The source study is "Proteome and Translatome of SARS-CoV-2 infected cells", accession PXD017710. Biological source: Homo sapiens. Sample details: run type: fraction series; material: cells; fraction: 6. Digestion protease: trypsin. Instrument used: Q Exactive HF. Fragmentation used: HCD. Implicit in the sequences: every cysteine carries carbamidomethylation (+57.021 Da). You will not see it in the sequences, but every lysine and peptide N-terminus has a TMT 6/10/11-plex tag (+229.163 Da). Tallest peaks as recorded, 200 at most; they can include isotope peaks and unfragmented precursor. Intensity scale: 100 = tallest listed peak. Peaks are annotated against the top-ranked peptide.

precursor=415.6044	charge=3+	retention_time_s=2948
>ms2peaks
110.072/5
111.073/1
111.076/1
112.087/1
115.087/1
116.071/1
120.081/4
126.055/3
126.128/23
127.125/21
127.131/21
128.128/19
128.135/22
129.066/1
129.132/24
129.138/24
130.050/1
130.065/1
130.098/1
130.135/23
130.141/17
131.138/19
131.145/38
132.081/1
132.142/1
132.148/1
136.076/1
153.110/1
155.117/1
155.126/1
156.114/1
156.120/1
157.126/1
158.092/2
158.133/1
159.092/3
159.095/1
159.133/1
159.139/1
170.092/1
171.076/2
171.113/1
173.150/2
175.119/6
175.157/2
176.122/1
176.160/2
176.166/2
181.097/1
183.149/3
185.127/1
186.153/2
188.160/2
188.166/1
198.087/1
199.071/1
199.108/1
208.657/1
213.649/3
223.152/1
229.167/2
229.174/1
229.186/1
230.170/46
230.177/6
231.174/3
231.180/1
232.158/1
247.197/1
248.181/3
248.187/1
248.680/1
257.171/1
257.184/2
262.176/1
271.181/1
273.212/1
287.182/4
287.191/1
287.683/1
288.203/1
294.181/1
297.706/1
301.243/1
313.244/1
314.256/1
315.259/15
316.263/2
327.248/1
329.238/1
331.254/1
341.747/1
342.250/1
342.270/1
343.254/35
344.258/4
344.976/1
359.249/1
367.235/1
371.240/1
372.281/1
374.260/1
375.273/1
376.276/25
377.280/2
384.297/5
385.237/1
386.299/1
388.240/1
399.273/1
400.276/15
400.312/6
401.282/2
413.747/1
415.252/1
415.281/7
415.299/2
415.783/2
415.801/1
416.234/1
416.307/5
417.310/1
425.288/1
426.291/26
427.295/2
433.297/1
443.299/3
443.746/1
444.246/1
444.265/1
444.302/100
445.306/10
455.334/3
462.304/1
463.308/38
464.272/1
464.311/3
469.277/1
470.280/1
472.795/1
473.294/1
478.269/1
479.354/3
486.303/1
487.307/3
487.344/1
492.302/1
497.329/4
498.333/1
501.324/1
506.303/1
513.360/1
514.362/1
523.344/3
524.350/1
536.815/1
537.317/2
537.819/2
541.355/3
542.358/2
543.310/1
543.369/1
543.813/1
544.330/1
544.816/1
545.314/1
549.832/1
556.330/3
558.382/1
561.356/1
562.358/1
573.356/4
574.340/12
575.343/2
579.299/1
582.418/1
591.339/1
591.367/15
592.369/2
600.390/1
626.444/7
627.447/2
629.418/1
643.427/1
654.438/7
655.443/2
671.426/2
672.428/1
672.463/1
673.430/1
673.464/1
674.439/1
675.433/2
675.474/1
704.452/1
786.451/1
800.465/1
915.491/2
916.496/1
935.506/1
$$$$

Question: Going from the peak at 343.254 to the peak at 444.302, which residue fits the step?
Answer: The step is 101.048; threonine (T) has residue mass 101.048 and matches it.

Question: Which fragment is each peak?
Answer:
  376.276 y1 +K
  463.308 y2 +S
  232.158 y2 2+
  591.367 y3 +Q
  704.452 y4 +I
  343.254 b1 +I
  444.302 b2 +T
  541.355 b3 +P
  654.438 b4 +I
  359.249 y1-NH3
  223.152 y2-H2O 2+
  573.356 y3-H2O
  574.340 y3-NH3
  287.182 y3-H2O 2+
  426.291 b2-H2O
  523.344 b3-H2O
  315.259 a1
  513.360 a3
  626.444 a4
  171.113 internal TP-CO
  181.097 internal TP-H2O
  199.108 internal TP
  230.170 intact tag
  126.128 reporter ion
  127.125 reporter ion
  127.131 reporter ion
  128.128 reporter ion
  128.135 reporter ion
  129.132 reporter ion
  129.138 reporter ion
  130.135 reporter ion
  130.141 reporter ion
  131.138 reporter ion
  131.145 reporter ion
  132.142 reporter ion M+1
  132.148 reporter ion M+1
  231.174 intact tag M+1
  287.683 y3-H2O 2+ M+1
  316.263 a1 M+1
  344.258 b1 M+1
  377.280 y1 M+1
  427.295 b2-H2O M+1
  445.306 b2 M+1
  464.311 y2 M+1
  524.350 b3-H2O M+1
  575.343 y3-NH3 M+1
  592.369 y3 M+1
  627.447 a4 M+1
  655.443 b4 M+1

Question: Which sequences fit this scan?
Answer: ITPIQSK
Estimated confidence: 0.99

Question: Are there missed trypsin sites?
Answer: Missed cleavages: none.

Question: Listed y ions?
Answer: y1, y2, y3 and y4.